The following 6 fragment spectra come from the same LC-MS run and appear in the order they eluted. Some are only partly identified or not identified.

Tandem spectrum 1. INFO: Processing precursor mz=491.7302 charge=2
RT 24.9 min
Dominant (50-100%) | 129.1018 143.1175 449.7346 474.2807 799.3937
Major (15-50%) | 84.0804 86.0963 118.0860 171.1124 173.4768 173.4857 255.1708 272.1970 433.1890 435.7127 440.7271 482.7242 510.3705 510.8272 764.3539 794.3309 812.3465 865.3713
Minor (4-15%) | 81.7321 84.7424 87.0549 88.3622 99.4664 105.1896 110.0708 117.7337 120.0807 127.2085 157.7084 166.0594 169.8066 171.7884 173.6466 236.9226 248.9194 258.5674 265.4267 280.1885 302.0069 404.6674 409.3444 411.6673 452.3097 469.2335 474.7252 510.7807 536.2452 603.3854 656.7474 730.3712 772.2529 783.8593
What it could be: no confident match

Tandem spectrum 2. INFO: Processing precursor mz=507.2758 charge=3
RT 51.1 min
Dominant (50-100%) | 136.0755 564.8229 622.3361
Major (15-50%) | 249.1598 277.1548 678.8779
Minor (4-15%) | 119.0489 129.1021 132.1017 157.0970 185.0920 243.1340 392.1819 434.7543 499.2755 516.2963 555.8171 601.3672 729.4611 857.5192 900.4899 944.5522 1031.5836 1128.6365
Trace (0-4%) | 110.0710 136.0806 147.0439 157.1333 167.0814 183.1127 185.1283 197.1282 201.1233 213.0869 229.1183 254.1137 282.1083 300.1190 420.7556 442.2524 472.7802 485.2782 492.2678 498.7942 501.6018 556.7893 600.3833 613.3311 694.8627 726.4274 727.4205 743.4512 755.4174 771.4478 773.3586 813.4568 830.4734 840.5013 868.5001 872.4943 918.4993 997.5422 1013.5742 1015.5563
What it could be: unassigned

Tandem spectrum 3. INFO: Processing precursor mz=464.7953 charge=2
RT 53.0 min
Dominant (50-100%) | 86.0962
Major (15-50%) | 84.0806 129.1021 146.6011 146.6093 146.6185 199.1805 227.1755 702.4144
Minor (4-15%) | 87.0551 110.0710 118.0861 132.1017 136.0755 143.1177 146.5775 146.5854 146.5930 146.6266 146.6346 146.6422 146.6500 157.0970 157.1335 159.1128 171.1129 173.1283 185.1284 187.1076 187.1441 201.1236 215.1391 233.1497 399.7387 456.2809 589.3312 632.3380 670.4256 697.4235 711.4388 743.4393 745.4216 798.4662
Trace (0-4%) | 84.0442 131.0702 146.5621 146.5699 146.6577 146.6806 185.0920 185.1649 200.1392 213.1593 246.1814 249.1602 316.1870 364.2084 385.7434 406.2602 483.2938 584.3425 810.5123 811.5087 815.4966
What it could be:
* LLLGTNAKV, tentative, 55%
* LLLNAKGTV, speculative, 25%
* something unlisted, speculative, 20%
The fragments do not clearly separate these candidates.
Explained peaks, assuming the first:
118.0861,y1
246.1814,y2
589.3312,y6
702.4144,y7
815.4966,y8
227.1755,b2
811.5087,b8
406.2602,b8^2
798.4662,y8-17
399.7387,y8-17^2
199.1805,a2
456.2809,p-17^2
84.0806,imm K-17
86.0962,imm L/I
87.0551,imm N

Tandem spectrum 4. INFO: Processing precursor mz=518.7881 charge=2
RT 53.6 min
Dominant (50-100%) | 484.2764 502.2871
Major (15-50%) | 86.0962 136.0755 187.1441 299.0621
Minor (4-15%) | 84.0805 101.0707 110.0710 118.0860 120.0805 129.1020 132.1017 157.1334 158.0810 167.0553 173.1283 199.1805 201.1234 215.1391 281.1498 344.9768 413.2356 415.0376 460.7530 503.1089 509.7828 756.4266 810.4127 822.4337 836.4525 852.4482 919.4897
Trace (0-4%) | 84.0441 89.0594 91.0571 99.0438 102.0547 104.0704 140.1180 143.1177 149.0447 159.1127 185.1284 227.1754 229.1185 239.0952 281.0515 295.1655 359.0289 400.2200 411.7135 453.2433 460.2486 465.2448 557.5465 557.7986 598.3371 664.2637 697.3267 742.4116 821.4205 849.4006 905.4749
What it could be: unidentified

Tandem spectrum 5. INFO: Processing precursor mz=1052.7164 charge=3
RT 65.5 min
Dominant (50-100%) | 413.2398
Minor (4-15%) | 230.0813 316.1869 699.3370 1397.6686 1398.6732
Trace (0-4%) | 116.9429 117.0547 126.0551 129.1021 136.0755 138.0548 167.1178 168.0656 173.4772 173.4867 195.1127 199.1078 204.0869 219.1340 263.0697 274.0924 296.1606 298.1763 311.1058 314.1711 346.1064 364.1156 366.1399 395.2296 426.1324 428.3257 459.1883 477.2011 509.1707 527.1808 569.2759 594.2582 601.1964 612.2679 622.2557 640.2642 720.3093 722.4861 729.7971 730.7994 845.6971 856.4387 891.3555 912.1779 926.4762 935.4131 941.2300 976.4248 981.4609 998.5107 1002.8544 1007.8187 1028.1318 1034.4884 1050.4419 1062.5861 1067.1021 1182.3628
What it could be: no reliable match

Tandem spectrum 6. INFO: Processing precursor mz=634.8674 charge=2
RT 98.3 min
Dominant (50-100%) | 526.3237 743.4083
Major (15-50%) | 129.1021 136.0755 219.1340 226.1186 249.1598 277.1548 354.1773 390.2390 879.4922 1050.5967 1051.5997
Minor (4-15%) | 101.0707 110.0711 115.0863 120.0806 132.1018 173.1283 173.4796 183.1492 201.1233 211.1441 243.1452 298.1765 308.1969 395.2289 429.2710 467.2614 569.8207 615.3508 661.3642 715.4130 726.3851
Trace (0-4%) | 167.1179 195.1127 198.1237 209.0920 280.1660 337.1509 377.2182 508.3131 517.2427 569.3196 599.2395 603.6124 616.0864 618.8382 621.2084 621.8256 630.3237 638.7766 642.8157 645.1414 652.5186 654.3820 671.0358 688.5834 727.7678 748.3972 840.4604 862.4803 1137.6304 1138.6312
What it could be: unidentified

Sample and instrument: The sample analysed here came from Homo sapiens. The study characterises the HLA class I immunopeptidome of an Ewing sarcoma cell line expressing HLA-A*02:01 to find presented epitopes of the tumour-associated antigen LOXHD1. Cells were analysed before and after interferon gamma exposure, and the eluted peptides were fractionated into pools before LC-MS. The sample: run type: fraction series; strain: SK-N-MC expressing HLA-A*02:01; material: cells; health: Ewing sarcoma; treatment: interferon gamma; dose: 100 IU/mL; time: 24 h; extract: HLA class I peptides (bb7.2 immunoprecipitation); fraction: 9. The peptides were not produced by a protease digestion step. Spectra were acquired by HCD fragmentation; the instrument was Orbitrap Fusion.